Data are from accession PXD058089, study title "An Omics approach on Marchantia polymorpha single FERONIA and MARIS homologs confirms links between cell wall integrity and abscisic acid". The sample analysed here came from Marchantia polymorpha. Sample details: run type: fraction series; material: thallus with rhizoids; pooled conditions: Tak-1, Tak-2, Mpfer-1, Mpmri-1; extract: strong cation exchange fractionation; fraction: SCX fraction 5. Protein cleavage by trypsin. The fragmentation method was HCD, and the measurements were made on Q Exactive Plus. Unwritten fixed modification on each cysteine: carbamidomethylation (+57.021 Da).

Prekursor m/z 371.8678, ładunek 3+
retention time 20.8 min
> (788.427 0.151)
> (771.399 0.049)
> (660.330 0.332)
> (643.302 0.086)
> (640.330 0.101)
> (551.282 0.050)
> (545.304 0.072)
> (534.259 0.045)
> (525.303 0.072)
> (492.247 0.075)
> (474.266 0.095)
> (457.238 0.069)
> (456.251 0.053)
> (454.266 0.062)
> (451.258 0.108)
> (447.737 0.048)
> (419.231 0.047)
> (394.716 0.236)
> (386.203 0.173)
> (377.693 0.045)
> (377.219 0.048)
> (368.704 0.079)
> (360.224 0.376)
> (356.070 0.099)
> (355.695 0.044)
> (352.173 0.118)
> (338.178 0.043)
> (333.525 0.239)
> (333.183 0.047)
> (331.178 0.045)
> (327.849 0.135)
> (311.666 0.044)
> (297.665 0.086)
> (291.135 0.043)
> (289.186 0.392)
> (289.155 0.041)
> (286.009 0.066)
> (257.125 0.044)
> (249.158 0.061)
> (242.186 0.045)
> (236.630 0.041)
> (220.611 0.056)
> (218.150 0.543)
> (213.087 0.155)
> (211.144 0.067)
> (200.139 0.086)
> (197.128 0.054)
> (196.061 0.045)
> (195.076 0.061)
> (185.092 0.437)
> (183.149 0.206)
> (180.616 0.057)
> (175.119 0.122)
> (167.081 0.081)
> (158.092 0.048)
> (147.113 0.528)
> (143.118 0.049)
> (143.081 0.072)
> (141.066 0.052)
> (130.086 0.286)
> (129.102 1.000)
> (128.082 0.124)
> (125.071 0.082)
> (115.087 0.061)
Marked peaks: 147.11 y(1) +K; 218.15 y(2) +A; 289.19 y(3) +A; 360.22 y(4) +A; 180.62 y(4)++; 474.27 y(5) +N; 545.30 y(6) +A; 660.33 y(7) +D; 788.43 y(8) +K; 394.72 y(8)++; 451.26 y(9)++ +I; 333.53 y(10)+++ +P; 213.09 b(2) +DP; 454.27 b(4) +IK; 640.33 b(6) +DA; 377.69 b(7)++ +N; 129.10 y(1)-H2O; 130.09 y(1)-NH3; 200.14 y(2)-H2O; 457.24 y(5)-NH3; 643.30 y(7)-NH3; 771.40 y(8)-NH3; 386.20 y(8)-NH3++; 195.08 b(2)-H2O; 551.28 b(5)-H2O; 311.67 b(6)-H2O++; 185.09 a(2); 115.09 internal AA-CO; 143.08 internal AA; 183.15 internal PI-CO; 211.14 internal PI; 242.19 internal IK; 257.13 internal ANA; 525.30 internal PIKDA
Plausible peptides:
1. DPIKDANAAAK: high
Modifications: none | Theoretical neutral mass: 1112.5826 Da | Error: -0.9 ppm | Explained intensity: 76% | Backbone bonds with an ion: 10 of 10 | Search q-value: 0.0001 | Protein: ribose-5-phosphate isomerase (AXG93_855s1030, A0A176VWL8) | Precursor neutral mass: 1112.582 Da